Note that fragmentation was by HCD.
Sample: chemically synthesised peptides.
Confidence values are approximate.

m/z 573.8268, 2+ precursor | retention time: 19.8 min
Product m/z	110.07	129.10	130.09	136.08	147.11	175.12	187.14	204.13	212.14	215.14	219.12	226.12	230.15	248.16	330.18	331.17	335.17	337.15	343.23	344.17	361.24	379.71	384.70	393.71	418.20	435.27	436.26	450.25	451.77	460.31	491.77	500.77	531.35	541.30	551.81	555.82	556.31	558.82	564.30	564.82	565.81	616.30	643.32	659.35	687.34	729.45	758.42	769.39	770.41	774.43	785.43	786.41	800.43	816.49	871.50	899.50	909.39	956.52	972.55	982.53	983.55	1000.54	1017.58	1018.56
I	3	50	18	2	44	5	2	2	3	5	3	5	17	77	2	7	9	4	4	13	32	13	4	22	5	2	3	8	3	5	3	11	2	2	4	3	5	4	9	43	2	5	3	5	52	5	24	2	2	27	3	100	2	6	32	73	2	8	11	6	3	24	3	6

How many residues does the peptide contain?
It has 11 residues.

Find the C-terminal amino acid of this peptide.
It is lysine (K).

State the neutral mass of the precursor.
1145.639 Da, i.e. (m/z − 1.00728) × 2.

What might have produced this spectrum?
1. SSRSPTAVLTK, 0.99

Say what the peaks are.
129.10 = y1-H2O, 130.09 = y1-NH3, 147.11 = y1, 187.14 = internal-LT-CO, 215.14 = internal-LT, 230.15 = y2-H2O, 248.16 = y2, 331.17 = b3, 335.17 = b7-H2O 2+, 343.23 = y3-H2O, 344.17 = b7 2+, 361.24 = y3, 384.70 = b8-H2O 2+, 393.71 = b8 2+, 418.20 = b4, 450.25 = b9 2+, 460.31 = y4, 491.77 = b10-H2O 2+, 500.77 = b10 2+, 531.35 = y5, 564.82 = parent-H2O 2+, 616.30 = b6, 659.35 = a7, 687.34 = b7, 729.45 = y7, 758.42 = a8, 769.39 = b8-NH3, 786.41 = b8, 816.49 = y8, 871.50 = a9, 899.50 = b9, 972.55 = a10, 982.53 = b10-H2O, 1000.54 = b10

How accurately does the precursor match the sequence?
The calculated m/z equals 573.8275; accordingly, the error equals -1.2 ppm.

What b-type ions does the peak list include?
b3, b4, b6, b7, b8, b9 and b10.